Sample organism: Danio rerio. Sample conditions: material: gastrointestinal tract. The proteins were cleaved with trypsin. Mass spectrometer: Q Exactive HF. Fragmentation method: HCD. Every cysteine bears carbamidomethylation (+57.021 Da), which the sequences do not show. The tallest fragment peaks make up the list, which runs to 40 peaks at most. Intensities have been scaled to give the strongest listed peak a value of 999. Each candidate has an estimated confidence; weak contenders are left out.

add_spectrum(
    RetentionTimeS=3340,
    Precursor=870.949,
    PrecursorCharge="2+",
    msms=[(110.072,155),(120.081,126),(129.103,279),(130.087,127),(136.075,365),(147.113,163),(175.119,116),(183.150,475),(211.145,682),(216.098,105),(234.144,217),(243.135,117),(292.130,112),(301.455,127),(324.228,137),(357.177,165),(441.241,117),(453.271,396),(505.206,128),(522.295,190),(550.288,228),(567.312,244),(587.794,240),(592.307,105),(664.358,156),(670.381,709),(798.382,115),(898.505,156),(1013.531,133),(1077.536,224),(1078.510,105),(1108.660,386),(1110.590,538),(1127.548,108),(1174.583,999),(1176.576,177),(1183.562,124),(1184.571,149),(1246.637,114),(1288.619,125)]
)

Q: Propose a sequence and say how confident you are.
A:
1. PLLENPPYM[Oxidation]PPLESK | 0.95
2. PLLENPP[Oxidation]YMPPLESK | 0.05

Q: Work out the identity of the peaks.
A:
- y1, 147.113
- y2, 234.144
- y6, 670.381
- y9, 1077.536
- y10, 1174.583
- y10 2+, 587.794
- y11, 1288.619
- b2, 211.145
- b3, 324.228
- b4, 453.271
- b5, 567.312
- b6, 664.358
- y1-H2O, 129.103
- y1-NH3, 130.087
- y9-CH4SO, 1013.531
- y10-CH4SO, 1110.590
- b5-NH3, 550.288
- a2, 183.150
- int LE, 243.135
- int LEN, 357.177
- imm. Y, 136.075